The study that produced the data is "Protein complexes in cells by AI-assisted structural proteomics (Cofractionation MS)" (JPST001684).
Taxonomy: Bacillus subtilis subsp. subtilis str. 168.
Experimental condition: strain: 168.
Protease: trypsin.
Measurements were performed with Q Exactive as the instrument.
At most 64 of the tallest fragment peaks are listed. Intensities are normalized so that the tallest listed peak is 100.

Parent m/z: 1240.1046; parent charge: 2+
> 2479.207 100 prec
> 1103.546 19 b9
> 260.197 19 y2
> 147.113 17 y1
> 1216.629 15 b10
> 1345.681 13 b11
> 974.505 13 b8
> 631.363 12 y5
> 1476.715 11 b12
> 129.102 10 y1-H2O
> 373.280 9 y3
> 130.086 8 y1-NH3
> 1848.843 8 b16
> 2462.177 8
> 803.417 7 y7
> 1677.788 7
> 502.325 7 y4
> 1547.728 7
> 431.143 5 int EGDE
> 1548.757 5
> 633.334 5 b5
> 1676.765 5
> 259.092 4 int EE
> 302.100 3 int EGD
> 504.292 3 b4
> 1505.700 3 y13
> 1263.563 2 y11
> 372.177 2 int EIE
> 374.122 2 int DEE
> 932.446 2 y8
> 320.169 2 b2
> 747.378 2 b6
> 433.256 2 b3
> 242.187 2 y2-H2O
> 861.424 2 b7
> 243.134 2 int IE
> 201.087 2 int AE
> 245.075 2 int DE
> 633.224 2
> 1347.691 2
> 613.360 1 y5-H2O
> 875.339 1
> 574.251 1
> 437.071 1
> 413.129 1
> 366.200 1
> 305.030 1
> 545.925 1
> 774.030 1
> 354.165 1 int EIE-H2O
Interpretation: RYLAENNIEIEMAEGDEELLK
Confidence: 0.99
Other possibilities: nothing close
Theoretical neutral mass: 2478.1948 Da; Precursor error: -0.1 ppm; Share of listed intensity explained: 88%; Bond coverage: 18 of 20; From protein: Aryl-phospho-beta-D-glucosidase BglH (bglH, P40740); Protein positions: 275-295; Order not shown by the fragments: R1-Y2, G15-D16